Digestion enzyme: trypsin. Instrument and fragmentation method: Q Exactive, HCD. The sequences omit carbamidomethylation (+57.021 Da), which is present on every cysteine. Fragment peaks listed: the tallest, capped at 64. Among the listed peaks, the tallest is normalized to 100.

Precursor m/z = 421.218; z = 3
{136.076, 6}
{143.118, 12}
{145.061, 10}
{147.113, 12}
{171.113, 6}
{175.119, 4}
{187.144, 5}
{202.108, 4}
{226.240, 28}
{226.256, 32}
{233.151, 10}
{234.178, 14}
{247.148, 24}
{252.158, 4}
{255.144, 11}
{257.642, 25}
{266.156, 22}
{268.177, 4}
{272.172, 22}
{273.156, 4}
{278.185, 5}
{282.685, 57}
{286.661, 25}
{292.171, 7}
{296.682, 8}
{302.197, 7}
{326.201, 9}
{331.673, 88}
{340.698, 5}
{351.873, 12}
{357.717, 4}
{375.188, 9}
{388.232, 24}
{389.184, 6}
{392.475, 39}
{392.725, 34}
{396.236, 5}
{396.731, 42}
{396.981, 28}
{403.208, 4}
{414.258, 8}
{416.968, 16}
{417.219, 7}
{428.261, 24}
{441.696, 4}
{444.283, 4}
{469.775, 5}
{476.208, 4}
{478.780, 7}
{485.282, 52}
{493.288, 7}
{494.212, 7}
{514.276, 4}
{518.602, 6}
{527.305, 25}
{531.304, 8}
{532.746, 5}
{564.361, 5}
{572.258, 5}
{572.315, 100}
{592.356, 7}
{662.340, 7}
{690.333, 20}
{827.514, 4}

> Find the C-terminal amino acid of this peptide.
Arginine, R.

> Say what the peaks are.
175.119 y1 +R, 272.172 y2 +P, 428.261 y4 +GV, 485.282 y5 +G, 572.315 y6 +S, 286.661 y6(2+), 171.113 b2 +GL, 494.212 b4 +RS[Phospho], 690.333 b6 +PV, 389.184 b7(2+) +S, 255.144 y2-NH3, 396.236 b4-H3PO4, 493.288 b5-H3PO4, 247.148 b5-H3PO4(2+), 592.356 b6-H3PO4, 296.682 b6-H3PO4(2+), 143.118 a2, 662.340 a6

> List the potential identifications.
1. GLRS[Phospho]PVSGGVPR (confidence 0.99)

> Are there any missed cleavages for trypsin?
n = 1; after R3.